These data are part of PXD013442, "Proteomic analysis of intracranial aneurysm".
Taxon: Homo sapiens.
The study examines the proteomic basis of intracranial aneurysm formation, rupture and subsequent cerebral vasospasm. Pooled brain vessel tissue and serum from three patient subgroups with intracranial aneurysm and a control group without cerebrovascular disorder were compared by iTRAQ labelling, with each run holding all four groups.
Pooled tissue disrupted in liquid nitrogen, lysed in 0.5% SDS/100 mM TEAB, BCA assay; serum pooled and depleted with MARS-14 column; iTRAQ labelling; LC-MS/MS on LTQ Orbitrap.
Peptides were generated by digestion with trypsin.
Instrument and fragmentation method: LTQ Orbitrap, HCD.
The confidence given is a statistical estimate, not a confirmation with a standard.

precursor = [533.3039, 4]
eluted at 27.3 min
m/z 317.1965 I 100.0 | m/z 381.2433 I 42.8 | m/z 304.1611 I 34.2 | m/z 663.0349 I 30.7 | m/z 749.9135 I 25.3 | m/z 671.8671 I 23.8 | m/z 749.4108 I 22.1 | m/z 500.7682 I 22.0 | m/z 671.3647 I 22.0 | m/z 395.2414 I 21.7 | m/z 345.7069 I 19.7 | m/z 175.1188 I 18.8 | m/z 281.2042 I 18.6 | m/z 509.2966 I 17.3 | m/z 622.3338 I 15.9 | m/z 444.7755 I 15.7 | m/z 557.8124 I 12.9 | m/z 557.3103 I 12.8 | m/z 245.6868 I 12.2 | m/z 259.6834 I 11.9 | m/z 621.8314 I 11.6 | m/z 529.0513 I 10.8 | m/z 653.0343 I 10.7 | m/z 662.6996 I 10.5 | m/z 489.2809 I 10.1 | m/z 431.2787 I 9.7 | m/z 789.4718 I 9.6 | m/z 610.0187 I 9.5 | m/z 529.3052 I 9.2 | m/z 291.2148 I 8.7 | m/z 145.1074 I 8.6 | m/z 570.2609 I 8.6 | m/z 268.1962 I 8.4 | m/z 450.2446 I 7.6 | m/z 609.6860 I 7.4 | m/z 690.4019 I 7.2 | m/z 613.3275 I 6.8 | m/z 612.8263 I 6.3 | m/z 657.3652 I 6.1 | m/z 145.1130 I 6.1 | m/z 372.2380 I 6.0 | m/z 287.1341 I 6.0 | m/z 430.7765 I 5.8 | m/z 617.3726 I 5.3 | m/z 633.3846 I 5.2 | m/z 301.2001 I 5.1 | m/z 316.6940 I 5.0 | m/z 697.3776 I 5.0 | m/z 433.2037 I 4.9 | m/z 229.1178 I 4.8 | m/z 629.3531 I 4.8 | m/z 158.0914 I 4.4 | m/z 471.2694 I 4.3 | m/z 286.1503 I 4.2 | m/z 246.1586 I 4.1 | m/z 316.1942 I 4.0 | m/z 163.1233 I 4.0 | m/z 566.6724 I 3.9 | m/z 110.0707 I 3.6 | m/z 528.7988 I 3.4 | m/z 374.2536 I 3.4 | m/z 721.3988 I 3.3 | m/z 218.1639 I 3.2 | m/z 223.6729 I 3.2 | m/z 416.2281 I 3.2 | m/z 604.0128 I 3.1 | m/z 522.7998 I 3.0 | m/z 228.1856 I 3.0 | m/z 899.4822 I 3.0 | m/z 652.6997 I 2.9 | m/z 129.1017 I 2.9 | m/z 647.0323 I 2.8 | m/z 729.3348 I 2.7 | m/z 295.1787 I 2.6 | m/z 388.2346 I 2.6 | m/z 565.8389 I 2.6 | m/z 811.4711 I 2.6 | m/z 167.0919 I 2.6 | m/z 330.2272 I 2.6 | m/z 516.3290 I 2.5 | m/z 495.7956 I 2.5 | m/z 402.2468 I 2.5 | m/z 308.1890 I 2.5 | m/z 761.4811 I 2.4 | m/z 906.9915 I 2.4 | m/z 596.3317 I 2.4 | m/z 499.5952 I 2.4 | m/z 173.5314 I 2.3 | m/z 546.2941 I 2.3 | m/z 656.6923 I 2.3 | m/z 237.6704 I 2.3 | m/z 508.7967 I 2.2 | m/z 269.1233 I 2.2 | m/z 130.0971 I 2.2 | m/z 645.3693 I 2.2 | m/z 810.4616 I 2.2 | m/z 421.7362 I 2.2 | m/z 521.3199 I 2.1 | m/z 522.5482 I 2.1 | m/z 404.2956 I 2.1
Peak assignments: 175.1188 = y1, 304.1611 = y2, 433.2037 = y3, 570.2609 = y4, 421.7362 = y5^2+, 899.4822 = y6, 450.2446 = y6^2+, 500.7682 = y7^2+, 557.3103 = y8^2+, 621.8314 = y9^2+, 671.3647 = y10^2+, 749.4108 = y12^2+, 246.1586 = b1, 259.6834 = b2^2+, 633.3846 = b3, 317.1965 = b3^2+, 690.4019 = b4, 345.7069 = b4^2+, 789.4718 = b5, 395.2414 = b5^2+, 444.7755 = b6^2+, 509.2966 = b7^2+, 565.8389 = b8^2+, 566.6724 = b12^3+, 609.6860 = b13^3+, 652.6997 = b14^3+, 158.0914 = y1-NH3, 286.1503 = y2-H2O, 287.1341 = y2-NH3, 612.8263 = y9-H2O^2+, 613.3275 = y9-NH3^2+, 308.1890 = b3-H2O^2+, 218.1639 = a1, 761.4811 = a5, 528.7988 = p-H2O^4+, 529.0513 = p-NH3^4+, 229.1178 = VE internal, 330.2272 = GK(+144.10) internal, 388.2346 = K(+144.10)D internal, 596.3317 = GK(+144.10)HE internal, 110.0707 = immonium H, 529.3052 = p-NH3^4+ isotope, 557.8124 = y8^2+ isotope, 610.0187 = b13^3+ isotope, 622.3338 = y9^2+ isotope, 671.8671 = y10^2+ isotope, 749.9135 = y12^2+ isotope
Possible sequences: {"(+144.10)-TK(+144.10)DGVVEITGK(+144.10)HEER": 0.99}
Molecular formula: C83[13C]9H156N25[15N]3O29
Matched intensity: 64%
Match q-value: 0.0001
Protein: Heat shock protein beta-1 (HSPB1, P04792)
Precursor neutral mass: 2129.186 Da
Residues whose order the peaks leave open: none